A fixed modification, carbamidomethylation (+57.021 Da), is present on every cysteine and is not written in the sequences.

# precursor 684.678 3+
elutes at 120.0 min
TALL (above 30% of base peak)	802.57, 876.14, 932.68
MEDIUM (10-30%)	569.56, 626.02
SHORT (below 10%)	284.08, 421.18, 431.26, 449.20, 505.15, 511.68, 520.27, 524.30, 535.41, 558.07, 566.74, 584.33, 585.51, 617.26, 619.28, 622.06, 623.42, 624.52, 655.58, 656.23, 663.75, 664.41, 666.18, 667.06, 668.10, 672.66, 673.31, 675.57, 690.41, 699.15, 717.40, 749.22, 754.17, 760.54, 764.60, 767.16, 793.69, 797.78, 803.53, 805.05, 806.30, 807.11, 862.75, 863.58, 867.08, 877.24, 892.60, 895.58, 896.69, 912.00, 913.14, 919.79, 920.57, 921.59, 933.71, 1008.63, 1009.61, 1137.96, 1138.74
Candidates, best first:
1. STIFPNFIGHTFAVYDGR[+10.0083], probability 0.99
Modified residues: a heavy SILAC label on R18; Molecular formula: C90[13C]6H136N20[15N]4O26; Bond coverage: 6 of 17; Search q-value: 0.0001; From protein: Small ribosomal subunit protein uS19 (rpsS, A6QJ88); Location: 38-55; Stretches of unproven order: S1-T2, P5-F7, I8-A13, Y15-R18
Labelled peaks:
b3-H2O 284.08
b4-H2O 431.26
b4 449.20
y4 520.27
y5 619.28
y11++ 623.42
b13++ 717.40
b14++ 767.16
y14++ 802.57
y15++ 876.14
y16++ 932.68

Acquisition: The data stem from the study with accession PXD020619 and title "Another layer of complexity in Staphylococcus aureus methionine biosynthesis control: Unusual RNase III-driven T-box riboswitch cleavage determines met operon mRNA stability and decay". The sample was taken from Staphylococcus aureus subsp. aureus str. Newman. For digestion, trypsin was used. Fragmentation used: CID. MS2 resolution: low (0.5 m/z tolerance).